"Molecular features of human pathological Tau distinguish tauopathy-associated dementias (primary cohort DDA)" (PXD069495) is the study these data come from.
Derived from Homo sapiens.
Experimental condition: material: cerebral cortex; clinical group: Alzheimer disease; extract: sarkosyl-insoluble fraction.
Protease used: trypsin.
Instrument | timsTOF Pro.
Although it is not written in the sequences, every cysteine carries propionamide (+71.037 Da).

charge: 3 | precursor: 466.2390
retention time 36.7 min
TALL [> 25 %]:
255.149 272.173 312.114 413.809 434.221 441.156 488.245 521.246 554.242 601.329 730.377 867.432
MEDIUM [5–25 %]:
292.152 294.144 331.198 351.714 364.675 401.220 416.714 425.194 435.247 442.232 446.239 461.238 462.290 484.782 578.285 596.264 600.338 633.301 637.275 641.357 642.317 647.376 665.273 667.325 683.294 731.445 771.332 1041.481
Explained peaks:
272.173 y(2)
401.220 y(3)
488.245 y(4)
601.329 y(5)
730.377 y(6)
867.432 y(7)
434.221 y(7)²⁺
1041.481 y(8)
521.246 y(8)²⁺
642.317 y(10)²⁺
667.325 b(5)
255.149 y(2)-NH3
633.301 y(10)-H2O²⁺
312.114 internal CH
441.156 internal CHE
554.242 internal EICH
Best hit: LEICHEISEPR
Assignment confidence: confident, 99%
Could also be: none in contention
Modifications: only the fixed ones
Mass error: +9.7 ppm
Explained intensity: 63%
Bond coverage: 8 of 10
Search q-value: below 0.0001
Order not fixed by the main ion series: E2-I3, P10-R11